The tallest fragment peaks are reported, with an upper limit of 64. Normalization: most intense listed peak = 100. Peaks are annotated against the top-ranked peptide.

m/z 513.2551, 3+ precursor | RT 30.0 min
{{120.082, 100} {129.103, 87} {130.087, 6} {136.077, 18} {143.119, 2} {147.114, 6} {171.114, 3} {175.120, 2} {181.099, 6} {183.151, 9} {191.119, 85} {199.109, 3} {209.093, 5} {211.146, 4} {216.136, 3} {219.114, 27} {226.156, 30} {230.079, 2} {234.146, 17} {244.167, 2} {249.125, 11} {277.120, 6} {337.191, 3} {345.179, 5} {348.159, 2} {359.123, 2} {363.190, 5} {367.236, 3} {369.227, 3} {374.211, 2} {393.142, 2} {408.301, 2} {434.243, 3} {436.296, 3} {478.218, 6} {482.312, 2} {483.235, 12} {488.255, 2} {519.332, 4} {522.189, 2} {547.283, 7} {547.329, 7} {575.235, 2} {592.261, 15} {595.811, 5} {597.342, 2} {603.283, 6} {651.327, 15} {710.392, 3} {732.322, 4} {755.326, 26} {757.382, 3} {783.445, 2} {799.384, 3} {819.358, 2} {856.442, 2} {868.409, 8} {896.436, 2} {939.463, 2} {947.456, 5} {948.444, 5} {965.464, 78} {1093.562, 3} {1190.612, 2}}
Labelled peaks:
y1 +K 147.114
y2 +S 234.146
y3 +E 363.190
y4 +D 478.218
y5 +N 592.261
y6 +Y 755.326
y7 +I 868.409
y8 +P 965.464
y8(2+) 483.235
y9 +K 1093.562
y9(2+) 547.283
y10 +P 1190.612
y10(2+) 595.811
b2 +AF 219.114
b3 +E 348.159
b7 783.445
y1-18 129.103
y1-17 130.087
y2-18 216.136
y3-18 345.179
y5-17 575.235
y8-18 947.456
y8-17 948.444
y11-18(2+) 651.327
a2 191.119
int. PI-28 183.151
int. PI 211.146
int. PK 226.156
int. ND 230.079
int. FE-28 249.125
int. FE 277.120
int. NDE 359.123
int. PIY 374.211
int. YND 393.142
int. PKPI 436.296
int. PIYN 488.255
int. YNDE 522.189
int. PIYND 603.283
int. PIYNDE 732.322
imm F 120.082
imm Y 136.077
Candidate: AFEPKPIYNDESK
Est. probability: 99%
Molecular formula: C70H104N16O23
Calculated monoisotopic mass: 1536.7460 Da
Error: -1.7 ppm
Share of listed intensity explained: 90%
Cleavages seen: 11 of 12
Source protein: Protein PTCD3 homolog, mitochondrial-like (LOC113508484, A0A7E5X4M0)
Precursor neutral mass: 1536.743 Da

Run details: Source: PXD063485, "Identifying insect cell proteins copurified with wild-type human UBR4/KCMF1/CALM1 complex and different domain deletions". The sample was obtained from Trichoplusia ni. Conditions of this sample: strain: High Five cells; material: purified recombinant human UBR4/KCMF1/CALM1 complex with copurified insect proteins; extract: HisTrap affinity and size-exclusion purification. The proteins had been digested by trypsin. These are HCD spectra acquired on Orbitrap Exploris 480.